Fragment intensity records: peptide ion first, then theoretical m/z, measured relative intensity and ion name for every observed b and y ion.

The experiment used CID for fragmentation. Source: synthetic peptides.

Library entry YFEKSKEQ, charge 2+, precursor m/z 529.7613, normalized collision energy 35
276.119 3 y2
310.174 2 y5(2+)
311.139 40 b2
374.695 7 y6(2+)
404.214 7 y3
440.182 19 b3
448.230 50 y7(2+)
456.727 20 b7(2+)
491.246 44 y4
568.277 6 b4
619.341 58 y5
655.309 18 b5
748.384 100 y6
783.404 11 b6
895.452 17 y7
912.446 18 b7

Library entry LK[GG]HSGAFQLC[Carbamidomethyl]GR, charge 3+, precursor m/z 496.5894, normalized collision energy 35
175.119 1 y1
196.589 2 y3(2+)
232.140 12 y2
253.131 9 y4(2+)
290.664 3 b4(2+)
317.160 11 y5(2+)
319.174 4 b5(2+)
354.693 20 b6(2+)
356.229 13 b2
390.695 37 y6(2+)
392.171 86 y3
426.213 4 y7(2+)
428.227 63 b7(2+)
454.724 7 y8(2+)
492.257 3 b8(2+)
505.255 100 y4
548.799 45 b9(2+)
566.769 19 y10(2+)
580.320 4 b4
628.814 13 b10(2+)
633.314 59 y5
637.342 6 b5
657.325 2 b11(2+)
687.838 24 y11(2+)
708.379 30 b6
780.382 10 y6
851.419 2 y7
855.447 14 b7
983.506 4 b8

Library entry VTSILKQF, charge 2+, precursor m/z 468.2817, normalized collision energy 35
166.086 23 y1
201.123 37 b2
288.155 2 b3
294.145 12 y2
368.224 8 y6(2+)
385.742 10 b7(2+)
401.239 12 b4
418.747 5 y7(2+)
422.240 27 y3
514.324 15 b5
535.324 43 y4
642.419 13 b6
648.408 12 y5
735.440 100 y6
770.477 41 b7
836.488 7 y7

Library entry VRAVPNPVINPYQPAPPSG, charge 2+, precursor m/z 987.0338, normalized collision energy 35
327.214 2 b3
357.177 61 y4
426.282 7 b4
428.214 1 y5
525.267 34 y6
637.378 9 b6
653.325 8 y7
724.904 3 b13(2+)
773.430 2 b14(2+)
808.949 10 b15(2+)
816.389 2 y8
833.499 11 b8
857.475 12 b16(2+)
906.002 2 b17(2+)
913.441 43 y9
946.583 62 b9
949.518 16 b18(2+)
1027.484 37 y10
1060.626 58 b10
1140.568 6 y11
1157.679 1 b11
1320.742 18 b12
1336.690 8 y13
1448.801 84 b13
1450.733 3 y14
1547.785 11 y15
1616.891 100 b15

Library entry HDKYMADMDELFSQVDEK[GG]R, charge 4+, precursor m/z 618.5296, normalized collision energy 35
209.132 2 y2(2+)
253.093 2 b2
272.629 1 b4(2+)
273.653 1 y3(2+)
325.833 1 y7(3+)
331.167 4 y4(2+)
373.668 3 b6(2+)
374.856 2 y8(3+)
381.188 12 b3
417.257 14 y2
431.182 12 b7(2+)
444.730 3 y6(2+)
450.522 3 b11(3+)
455.565 2 y10(3+)
488.246 24 y7(2+)
493.907 2 y11(3+)
496.702 4 b8(2+)
499.544 10 b12(3+)
528.555 19 b13(3+)
537.587 2 y12(3+)
544.251 7 b4
546.299 20 y3
554.215 13 b9(2+)
561.781 15 y8(2+)
571.241 6 b14(3+)
575.930 6 y13(3+)
599.609 28 y14(3+)
604.264 32 b15(3+)
643.289 6 y15(3+)
661.326 100 y4
675.292 66 b5
682.844 5 y10(2+)
685.621 4 b17(3+)
697.643 3 y16(3+)
740.357 16 y11(2+)
746.329 4 b6
748.813 45 b12(2+)
760.395 48 y5
766.333 2 b18(3+)
778.684 9 y18(3+)
792.329 11 b13(2+)
805.878 7 y12(2+)
856.358 46 b14(2+)
861.356 6 b7
863.391 5 y13(2+)
888.453 8 y6
898.910 2 y14(2+)
905.892 5 b15(2+)
963.406 5 b16(2+)
964.430 3 y15(2+)
975.485 11 y7
992.396 2 b8
1027.927 4 b17(2+)
1107.423 1 b9
1122.554 1 y8